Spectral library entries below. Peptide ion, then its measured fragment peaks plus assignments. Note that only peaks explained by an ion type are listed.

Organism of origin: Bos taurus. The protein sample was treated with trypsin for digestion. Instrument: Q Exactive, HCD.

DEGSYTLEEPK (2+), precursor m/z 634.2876
147.112 23 y(1)
217.082 100 a(2)
244.166 55 y(2)
245.077 70 b(2)
302.097 19 b(3)
355.196 20 y(3)-H2O
371.119 14 b(4)-H2O
615.331 22 y(5)
879.451 41 y(7)
966.470 16 y(8)
967.465 16 y(8) iso1
1023.500 100 y(9)
Conf.: firm

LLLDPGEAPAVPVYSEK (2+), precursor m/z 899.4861
147.113 7 y(1)
155.082 6 PG internal
199.180 49 a(2)
227.176 74 b(2)
284.122 20 PGE internal
340.259 11 b(3)
342.202 14 LLD internal
355.162 33 PGEA internal
363.184 9 y(3)
399.151 7 DPGE internal
455.286 30 b(4)
526.247 8 y(4)
672.345 57 y(13)^2+
722.371 97 y(6)
738.398 11 b(7)
809.437 24 b(8)
821.436 7 y(7)
989.531 100 y(9)
1060.573 41 y(10)
1076.591 7 b(11)
1246.623 13 y(12)
1343.686 73 y(13)
1458.711 12 y(14)
Conf.: firm

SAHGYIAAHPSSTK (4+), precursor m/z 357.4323
147.113 41 y(1)
260.145 17 y(5)^2+
278.125 19 b(3)-H2O
280.141 43 AAH internal
328.670 64 y(6)^2+
353.157 34 b(4)
399.711 48 y(8)^2+
422.224 30 y(4)
488.223 29 a(5)
516.222 55 b(5)
519.277 100 y(5)
Conf.: firm